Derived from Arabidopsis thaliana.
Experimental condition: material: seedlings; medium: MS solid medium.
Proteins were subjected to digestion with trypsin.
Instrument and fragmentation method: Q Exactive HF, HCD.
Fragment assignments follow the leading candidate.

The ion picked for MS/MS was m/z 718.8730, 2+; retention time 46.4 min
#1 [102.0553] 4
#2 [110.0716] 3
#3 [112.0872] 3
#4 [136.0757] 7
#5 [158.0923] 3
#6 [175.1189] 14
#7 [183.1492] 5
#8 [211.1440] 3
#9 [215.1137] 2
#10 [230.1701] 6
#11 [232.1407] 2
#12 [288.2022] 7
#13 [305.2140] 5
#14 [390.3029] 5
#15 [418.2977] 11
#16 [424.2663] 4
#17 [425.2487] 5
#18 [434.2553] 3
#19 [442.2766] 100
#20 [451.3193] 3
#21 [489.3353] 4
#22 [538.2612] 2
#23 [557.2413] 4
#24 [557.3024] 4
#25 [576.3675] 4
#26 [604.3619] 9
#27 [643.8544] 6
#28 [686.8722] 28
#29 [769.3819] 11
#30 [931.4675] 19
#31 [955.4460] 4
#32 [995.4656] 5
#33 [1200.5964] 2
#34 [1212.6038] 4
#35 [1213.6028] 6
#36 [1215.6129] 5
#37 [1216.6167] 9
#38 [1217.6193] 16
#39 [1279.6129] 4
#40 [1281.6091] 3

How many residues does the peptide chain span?
Residues: 10.

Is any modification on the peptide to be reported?
Yes, it has a TMTpro tag on the N-terminus and oxidation on M4.

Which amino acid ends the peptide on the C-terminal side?
Arginine (R)

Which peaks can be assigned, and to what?
175.1189 (y1 +R); 232.1407 (y2 +G); 442.2766 (y4 +PI); 557.3024 (y5 +D); 418.2977 (b1 +(tmtpro)-L); 489.3353 (b2 +A); 604.3619 (b3 +D); 995.4656 (b6 +M(ox)ED); 158.0923 (y1-17); 215.1137 (y2-17); 424.2663 (y4-18); 425.2487 (y4-17); 769.3819 (y7-64); 955.4460 (y9-64); 931.4675 (b6-64); 390.3029 (a1); 576.3675 (a3); 686.8722 (precursor-64^2); 183.1492 (PI-28 internal); 211.1440 (PI internal); 102.0553 (immonium E); 112.0872 (immonium R-17); 305.2140 (tag ion)

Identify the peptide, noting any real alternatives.
(tmtpro)-LADM(ox)EDPIGR, firm

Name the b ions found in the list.
b1, b2, b3 and b6.

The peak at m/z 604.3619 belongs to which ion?
The peak at m/z 604.3619 belongs to b3, i.e. the first 3 residues (LAD), charge 1+.

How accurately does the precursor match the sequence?
The m/z should be 718.8724 in theory, so the error is +0.9 ppm.

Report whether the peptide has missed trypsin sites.
It has none.